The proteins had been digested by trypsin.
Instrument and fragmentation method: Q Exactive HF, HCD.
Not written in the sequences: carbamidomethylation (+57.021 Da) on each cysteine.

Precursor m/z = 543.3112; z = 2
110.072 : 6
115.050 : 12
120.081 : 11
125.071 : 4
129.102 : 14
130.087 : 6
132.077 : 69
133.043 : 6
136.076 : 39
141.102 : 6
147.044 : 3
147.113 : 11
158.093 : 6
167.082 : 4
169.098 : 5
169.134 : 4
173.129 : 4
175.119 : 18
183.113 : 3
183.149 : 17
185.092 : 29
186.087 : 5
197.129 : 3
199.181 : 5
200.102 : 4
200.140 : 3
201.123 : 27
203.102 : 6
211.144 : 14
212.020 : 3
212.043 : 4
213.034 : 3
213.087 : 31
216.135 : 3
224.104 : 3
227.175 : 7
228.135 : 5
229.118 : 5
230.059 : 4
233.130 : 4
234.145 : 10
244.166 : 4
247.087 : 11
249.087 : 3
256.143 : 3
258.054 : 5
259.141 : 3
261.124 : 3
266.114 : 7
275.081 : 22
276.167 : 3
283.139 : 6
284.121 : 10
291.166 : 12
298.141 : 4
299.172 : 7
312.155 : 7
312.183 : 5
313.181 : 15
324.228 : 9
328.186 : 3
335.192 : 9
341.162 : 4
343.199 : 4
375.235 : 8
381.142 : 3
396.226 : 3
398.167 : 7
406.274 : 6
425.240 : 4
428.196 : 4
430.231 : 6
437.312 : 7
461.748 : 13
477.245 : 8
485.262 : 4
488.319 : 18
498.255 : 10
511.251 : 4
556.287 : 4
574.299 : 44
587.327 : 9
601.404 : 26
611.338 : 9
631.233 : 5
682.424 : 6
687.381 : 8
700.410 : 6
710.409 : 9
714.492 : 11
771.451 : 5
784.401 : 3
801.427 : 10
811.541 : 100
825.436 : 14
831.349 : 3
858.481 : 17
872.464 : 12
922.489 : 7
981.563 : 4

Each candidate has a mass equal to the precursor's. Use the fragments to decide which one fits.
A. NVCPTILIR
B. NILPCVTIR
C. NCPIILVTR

Option C.

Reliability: near certain
Fragment assignments: 811.541 is y7 | 601.404 is y5 | 275.081 is b2 | 175.119 is y1 | 488.319 is y4 | 714.492 is y6 | 247.087 is a2 | 324.228 is PII internal | 375.235 is y3 | 437.312 is PIIL internal | 158.093 is y1-NH3 | 133.043 is immonium C(cam) | 406.274 is y7++ | 258.054 is b2-NH3 | 276.167 is y2 | 259.141 is y2-NH3